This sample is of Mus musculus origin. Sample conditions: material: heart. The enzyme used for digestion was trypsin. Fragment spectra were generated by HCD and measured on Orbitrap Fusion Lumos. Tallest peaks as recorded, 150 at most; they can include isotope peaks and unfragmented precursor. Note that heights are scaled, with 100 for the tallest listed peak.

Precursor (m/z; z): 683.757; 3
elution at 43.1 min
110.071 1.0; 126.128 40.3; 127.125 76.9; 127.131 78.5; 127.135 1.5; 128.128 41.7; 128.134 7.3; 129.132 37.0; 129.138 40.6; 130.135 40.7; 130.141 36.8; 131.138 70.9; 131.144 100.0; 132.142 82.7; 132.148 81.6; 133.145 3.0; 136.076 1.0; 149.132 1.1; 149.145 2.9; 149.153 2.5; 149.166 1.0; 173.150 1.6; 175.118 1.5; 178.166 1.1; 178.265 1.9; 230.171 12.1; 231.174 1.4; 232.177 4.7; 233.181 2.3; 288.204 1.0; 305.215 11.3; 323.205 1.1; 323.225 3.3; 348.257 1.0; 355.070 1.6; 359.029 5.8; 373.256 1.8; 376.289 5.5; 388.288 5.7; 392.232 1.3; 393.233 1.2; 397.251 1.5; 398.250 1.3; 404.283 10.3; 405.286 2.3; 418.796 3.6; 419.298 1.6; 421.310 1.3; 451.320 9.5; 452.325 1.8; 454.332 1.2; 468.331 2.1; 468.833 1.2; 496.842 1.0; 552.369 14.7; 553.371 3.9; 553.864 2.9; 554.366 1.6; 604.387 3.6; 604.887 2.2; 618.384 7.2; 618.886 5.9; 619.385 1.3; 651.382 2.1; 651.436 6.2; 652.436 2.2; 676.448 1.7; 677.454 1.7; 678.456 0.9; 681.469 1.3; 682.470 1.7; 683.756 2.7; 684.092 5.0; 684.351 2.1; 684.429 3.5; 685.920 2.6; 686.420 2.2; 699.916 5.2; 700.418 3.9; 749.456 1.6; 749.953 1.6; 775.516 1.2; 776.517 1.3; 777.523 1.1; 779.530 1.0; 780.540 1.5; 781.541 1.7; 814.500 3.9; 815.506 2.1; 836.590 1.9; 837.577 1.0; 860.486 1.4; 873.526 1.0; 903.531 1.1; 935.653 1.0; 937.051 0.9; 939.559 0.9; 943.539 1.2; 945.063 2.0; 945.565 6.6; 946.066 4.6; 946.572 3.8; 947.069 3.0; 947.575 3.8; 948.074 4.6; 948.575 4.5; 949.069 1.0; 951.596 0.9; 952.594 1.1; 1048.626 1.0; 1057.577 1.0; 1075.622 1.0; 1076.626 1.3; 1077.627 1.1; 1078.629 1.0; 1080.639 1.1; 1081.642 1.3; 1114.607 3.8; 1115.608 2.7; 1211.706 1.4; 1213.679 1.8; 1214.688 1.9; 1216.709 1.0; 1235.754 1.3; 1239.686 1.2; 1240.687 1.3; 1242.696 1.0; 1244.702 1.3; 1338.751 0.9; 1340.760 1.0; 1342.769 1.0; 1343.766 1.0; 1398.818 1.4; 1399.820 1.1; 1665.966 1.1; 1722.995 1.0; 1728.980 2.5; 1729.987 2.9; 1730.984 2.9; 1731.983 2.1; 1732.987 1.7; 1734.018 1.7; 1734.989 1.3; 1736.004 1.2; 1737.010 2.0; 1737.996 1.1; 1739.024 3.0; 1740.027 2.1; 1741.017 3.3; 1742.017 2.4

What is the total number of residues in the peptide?
Peptide length = 10 residues.

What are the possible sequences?
(+304.21)-VK(+304.21)VGNEYVTK(+304.21)
Certainty: high, 99%

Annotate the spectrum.
mz,ion
126.128,reporter ion
127.125,reporter ion
127.131,reporter ion
127.135,reporter ion
128.128,reporter ion
128.134,reporter ion
129.132,reporter ion
129.138,reporter ion
130.135,reporter ion
130.141,reporter ion
131.138,reporter ion
131.144,reporter ion
132.142,reporter ion
132.148,reporter ion
133.145,reporter ion
136.076,imm Y
305.215,cleaved tag
376.289,a1
404.283,b1
405.286,b1 M+1
418.796,b2 2+
419.298,b2 2+ M+1
451.320,y1
452.325,y1 M+1
468.331,b3 2+
468.833,b3 2+ M+1
496.842,b4 2+
552.369,y2
553.371,y2 M+1
553.864,b5 2+
554.366,b5 2+ M+1
618.384,b6 2+
618.886,b6 2+ M+1
619.385,b6 2+ M+2
651.436,y3
652.436,y3 M+1
683.756,parent 3+
684.092,parent 3+ M+1
684.429,parent 3+ M+2
699.916,b7 2+
700.418,b7 2+ M+1
749.456,b8 2+
749.953,b8 2+ M+1
814.500,y4
815.506,y4 M+1
836.590,b2
935.653,b3
943.539,y5
1057.577,y6
1114.607,y7
1115.608,y7 M+1
1213.679,y8
1214.688,y8 M+1
1235.754,b6
1398.818,b7
1399.820,b7 M+1